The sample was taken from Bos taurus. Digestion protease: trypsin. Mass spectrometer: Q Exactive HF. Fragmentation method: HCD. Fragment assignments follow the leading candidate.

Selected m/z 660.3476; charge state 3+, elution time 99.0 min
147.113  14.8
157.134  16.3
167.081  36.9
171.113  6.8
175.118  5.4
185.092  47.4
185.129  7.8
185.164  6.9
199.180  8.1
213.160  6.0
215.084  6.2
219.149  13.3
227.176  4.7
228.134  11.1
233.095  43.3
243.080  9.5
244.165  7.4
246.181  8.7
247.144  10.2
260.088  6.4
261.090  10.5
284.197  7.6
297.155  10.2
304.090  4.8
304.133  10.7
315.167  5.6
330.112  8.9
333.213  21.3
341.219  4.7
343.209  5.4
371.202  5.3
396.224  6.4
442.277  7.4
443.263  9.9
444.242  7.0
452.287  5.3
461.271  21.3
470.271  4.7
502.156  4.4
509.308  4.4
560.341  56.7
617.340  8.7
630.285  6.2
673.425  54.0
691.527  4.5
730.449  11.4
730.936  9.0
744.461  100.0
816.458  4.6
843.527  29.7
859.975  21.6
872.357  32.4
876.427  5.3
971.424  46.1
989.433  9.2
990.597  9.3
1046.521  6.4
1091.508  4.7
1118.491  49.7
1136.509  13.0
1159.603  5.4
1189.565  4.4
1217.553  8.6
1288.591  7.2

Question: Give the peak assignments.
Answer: 147.113 is y1; 157.134 is internal AI-CO; 171.113 is internal VA; 185.129 is internal AI; 185.164 is internal IV-CO; 213.160 is internal IV; 219.149 is internal VF-CO; 228.134 is internal VQ; 233.095 is a2; 243.080 is b2-H2O; 246.181 is y2; 247.144 is internal VF; 260.088 is internal SGD; 261.090 is b2; 284.197 is internal VAI; 297.155 is internal VQS-H2O; 315.167 is internal VQS; 330.112 is b3-H2O; 333.213 is y3; 341.219 is internal IVQ; 371.202 is internal DVR; 443.263 is y4-H2O; 444.242 is y4-NH3; 461.271 is y4; 470.271 is internal VRDV; 502.156 is b5-H2O; 560.341 is y5; 673.425 is y6; 744.461 is y7; 816.458 is y15++; 843.527 is y8; 859.975 is y16++; 872.357 is b8-H2O; 971.424 is b9-H2O; 989.433 is b9; 990.597 is y9; 1118.491 is b10-H2O; 1136.509 is b10; 1217.553 is b11-H2O; 1288.591 is b12-H2O

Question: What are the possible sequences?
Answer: EMSGDVRDVFVAIVQSVK - 99%

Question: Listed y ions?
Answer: y1, y2, y3, y4, y5, y6, y7, y8, y9, y15 and y16.

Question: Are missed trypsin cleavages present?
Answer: 1 (after R7).